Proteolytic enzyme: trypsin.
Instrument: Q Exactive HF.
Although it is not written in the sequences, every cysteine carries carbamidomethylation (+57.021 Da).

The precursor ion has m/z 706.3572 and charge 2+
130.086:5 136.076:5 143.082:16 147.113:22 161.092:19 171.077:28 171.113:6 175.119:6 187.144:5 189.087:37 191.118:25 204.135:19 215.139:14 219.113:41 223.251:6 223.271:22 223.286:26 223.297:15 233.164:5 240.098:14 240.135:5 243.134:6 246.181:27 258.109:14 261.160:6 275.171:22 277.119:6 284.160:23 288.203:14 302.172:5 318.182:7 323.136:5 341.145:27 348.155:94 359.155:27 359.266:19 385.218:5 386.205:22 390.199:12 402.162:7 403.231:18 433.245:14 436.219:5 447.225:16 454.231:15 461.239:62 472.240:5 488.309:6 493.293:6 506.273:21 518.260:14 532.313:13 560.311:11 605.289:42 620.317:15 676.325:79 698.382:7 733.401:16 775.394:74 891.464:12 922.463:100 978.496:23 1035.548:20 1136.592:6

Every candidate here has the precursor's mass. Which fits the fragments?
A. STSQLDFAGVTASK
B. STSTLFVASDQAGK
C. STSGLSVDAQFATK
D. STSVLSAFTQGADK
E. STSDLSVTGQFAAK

STSTLFVASDQAGK, choice B. Matched b and y ions: 3 for A, 12 for B, 3 for C, 5 for D and 3 for E.

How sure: confident
Identified fragments: y9 = 922.46, y7 = 676.33, y8 = 775.39, y6 = 605.29, b2 = 189.09, b2-H2O = 171.08, b4-H2O = 359.16, STL-H2O internal = 284.16, y1 = 147.11, y4-NH3 = 386.21, y3 = 275.17, y10 = 1035.55, a2 = 161.09, y2 = 204.14, y4 = 403.23, TL internal = 215.14, y5 = 518.26, b3-H2O = 258.11, FVA internal = 318.18, ASDQ internal = 402.16, LF internal = 261.16, VA internal = 171.11, y11 = 1136.59, y4-H2O = 385.22, b5-H2O = 472.24, y1-NH3 = 130.09, TL-CO internal = 187.14, LF-CO internal = 233.16, STL internal = 302.17